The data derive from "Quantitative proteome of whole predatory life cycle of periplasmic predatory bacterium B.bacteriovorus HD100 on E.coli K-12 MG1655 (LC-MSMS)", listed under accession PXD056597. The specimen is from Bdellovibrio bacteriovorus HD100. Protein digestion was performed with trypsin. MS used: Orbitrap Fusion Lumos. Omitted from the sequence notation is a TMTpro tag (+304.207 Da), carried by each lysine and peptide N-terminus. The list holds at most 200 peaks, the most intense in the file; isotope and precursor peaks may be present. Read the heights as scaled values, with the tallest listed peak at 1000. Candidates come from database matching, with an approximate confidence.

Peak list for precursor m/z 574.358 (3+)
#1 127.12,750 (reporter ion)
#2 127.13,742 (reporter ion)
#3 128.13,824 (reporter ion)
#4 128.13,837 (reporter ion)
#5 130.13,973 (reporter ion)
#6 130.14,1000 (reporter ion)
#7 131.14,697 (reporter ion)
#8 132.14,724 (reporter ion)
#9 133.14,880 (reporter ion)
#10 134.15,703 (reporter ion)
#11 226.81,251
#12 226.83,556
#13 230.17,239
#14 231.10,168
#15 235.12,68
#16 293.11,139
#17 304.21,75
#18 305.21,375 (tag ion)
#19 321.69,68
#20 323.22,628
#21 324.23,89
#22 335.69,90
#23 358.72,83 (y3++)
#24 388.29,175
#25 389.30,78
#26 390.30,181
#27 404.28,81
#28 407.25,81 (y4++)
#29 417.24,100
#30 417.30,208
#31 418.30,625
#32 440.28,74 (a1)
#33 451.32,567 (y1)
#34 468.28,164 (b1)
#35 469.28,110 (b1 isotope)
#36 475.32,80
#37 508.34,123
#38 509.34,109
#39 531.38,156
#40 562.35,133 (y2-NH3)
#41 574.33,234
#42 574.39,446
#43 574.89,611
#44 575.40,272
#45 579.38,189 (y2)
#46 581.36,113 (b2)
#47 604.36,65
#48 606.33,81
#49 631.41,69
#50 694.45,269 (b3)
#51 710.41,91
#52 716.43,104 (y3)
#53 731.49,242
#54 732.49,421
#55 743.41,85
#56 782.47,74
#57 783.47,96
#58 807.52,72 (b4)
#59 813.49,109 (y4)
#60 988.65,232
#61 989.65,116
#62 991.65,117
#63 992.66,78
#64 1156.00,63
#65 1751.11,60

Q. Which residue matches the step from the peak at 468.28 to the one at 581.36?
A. Gap 113.08: leucine or isoleucine (L/I), residue mass 113.08.

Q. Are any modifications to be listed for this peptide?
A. No, nothing to report.

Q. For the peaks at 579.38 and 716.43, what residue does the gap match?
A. Delta = 137.05; match: histidine (H) (residue mass 137.06).

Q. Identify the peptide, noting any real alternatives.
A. YLLLTPHQK (prob. 0.99)